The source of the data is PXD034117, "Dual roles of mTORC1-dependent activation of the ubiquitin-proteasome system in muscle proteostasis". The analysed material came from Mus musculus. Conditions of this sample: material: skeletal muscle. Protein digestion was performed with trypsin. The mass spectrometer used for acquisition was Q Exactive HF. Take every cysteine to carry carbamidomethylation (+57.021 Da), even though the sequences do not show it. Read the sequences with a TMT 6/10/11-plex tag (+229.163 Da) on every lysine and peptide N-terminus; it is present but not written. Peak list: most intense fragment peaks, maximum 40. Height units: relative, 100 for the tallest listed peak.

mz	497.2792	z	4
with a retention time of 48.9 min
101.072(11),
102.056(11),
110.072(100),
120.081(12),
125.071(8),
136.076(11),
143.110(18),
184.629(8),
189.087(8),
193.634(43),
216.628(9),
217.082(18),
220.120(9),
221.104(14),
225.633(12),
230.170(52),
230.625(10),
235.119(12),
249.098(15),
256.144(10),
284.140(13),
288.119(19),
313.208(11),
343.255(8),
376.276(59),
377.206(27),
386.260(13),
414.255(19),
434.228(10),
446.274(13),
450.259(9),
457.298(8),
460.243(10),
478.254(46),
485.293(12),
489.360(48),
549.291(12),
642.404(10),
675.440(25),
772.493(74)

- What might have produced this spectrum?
  M[Oxidation]TASEALQHPWLK
Probability: 99%

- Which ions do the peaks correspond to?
    110.07 H immonium
  772.49 y4+
  376.28 y1+
  230.17 whole tag
  489.36 y2+
  478.25 b2+
  377.21 b1+
  675.44 y3+
  414.26 b2-CH4SO+
  288.12 internal-ASE
  217.08 internal-SE
  284.14 internal-PW
  485.29 b3-CH4SO+
  235.12 internal-HP
  549.29 b3+
  102.06 E immonium
  101.07 Q immonium
  460.24 b2-H2O+
  256.14 internal-PW-CO
  450.26 a2+
  189.09 internal-SE-CO

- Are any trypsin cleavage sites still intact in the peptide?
  No, none.

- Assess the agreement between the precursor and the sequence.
  Calculated m/z: 497.2775; error: +3.4 ppm.